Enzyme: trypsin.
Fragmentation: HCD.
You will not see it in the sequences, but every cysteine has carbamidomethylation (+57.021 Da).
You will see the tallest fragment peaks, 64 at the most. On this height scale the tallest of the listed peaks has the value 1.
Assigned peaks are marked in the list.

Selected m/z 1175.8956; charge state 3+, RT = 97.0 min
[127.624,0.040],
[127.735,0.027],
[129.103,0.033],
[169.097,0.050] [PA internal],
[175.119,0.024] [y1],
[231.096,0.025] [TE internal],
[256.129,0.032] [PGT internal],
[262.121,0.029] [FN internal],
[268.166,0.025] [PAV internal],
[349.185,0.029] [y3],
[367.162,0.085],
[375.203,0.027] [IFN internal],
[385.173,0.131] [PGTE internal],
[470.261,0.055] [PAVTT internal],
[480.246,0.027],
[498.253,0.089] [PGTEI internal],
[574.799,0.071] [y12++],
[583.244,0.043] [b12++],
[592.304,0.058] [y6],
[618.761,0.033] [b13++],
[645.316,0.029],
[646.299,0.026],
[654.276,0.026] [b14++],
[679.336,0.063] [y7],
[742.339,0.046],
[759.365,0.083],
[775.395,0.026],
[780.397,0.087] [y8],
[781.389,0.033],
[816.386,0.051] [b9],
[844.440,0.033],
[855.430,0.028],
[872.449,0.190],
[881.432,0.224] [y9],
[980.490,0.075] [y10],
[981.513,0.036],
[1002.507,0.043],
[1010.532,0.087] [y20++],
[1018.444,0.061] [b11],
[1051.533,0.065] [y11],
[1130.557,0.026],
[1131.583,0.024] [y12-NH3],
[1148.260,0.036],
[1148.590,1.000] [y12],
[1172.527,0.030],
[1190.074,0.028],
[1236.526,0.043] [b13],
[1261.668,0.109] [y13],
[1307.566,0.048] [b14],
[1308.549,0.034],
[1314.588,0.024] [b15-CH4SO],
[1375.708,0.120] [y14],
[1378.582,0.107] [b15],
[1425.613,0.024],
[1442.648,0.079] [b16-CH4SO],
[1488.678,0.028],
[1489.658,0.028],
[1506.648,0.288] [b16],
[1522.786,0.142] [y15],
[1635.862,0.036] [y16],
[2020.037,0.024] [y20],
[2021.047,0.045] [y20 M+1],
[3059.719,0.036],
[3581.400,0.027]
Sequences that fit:
  KLNSSGGGDSDM[Oxidation]AAAQPGTEIFNLPAVTTSGSVSSR - very high
Modified residues: oxidation on M12; Share of listed intensity explained: 77%; Backbone bonds with an ion: 20 of 35; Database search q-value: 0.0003; Residues whose order the peaks leave open: K1-D9, S10-D11, P17-E20, G31-V33